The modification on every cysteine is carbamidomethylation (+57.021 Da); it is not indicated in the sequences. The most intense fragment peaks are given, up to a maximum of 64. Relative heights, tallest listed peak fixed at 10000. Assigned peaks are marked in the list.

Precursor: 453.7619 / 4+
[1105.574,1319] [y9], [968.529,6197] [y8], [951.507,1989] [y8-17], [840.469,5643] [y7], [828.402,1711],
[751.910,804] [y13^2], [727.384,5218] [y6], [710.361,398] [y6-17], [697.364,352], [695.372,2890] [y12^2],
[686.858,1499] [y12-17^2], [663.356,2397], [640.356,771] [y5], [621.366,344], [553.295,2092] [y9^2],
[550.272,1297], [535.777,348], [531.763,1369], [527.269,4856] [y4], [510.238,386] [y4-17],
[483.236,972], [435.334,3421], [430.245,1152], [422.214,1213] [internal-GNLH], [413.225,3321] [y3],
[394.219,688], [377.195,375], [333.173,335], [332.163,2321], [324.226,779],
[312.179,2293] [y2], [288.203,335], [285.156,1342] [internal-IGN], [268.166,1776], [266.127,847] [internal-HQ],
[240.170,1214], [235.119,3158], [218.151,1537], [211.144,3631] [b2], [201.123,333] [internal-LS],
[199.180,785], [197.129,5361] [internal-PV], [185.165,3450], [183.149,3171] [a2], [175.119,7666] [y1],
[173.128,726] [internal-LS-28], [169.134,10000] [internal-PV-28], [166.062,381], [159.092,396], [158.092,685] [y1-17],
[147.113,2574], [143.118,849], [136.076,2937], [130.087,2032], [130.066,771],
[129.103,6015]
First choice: LPVIGNLHQLSLNTHR (confidence 0.99)
Modified residues: none; Monoisotopic mass: 1811.0166 Da; Matched intensity: 62%; Residues whose order the peaks leave open: L1-P2, G5-L7

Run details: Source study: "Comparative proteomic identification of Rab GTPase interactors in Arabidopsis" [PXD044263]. The sample was sourced from Arabidopsis thaliana. The sample: strain: Col-0; material: roots; treatment: naphthyl acetic acid; dose: 5 µM; time: 3 days after treatment (17 days growth); medium: 0.3x Murashige and Skoog, 1% sucrose, liquid; extract: anti-GFP co-immunoprecipitation of crosslinked microsomes. Digestion protease: trypsin. Instrument used: Q Exactive.